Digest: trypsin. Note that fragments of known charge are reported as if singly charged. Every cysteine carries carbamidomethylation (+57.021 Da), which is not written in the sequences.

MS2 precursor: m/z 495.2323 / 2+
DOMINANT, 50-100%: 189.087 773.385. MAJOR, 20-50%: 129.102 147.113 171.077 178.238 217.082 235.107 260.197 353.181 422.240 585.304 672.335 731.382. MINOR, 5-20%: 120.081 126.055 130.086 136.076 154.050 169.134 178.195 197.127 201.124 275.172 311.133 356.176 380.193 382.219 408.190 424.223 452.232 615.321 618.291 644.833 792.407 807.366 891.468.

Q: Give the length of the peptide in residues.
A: 8 residues in total.

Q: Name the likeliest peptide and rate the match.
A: SETSYFQK
Estimated probability: 0.99

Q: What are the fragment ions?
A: 773.385 (y6), 189.087 (a2), 217.082 (b2), 672.335 (y5), 147.113 (y1), 422.240 (y3), 129.102 (y1-18), 585.304 (y4), 136.076 (imm. Y), 275.172 (y2), 130.086 (y1-17), 120.081 (imm. F)

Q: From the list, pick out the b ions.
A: b2.

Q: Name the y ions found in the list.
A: y1, y2, y3, y4, y5 and y6.

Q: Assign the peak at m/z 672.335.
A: The ion at m/z 672.335 is y5, corresponding to the last 5 residues (SYFQK), charge 1+.

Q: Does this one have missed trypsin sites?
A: There are none.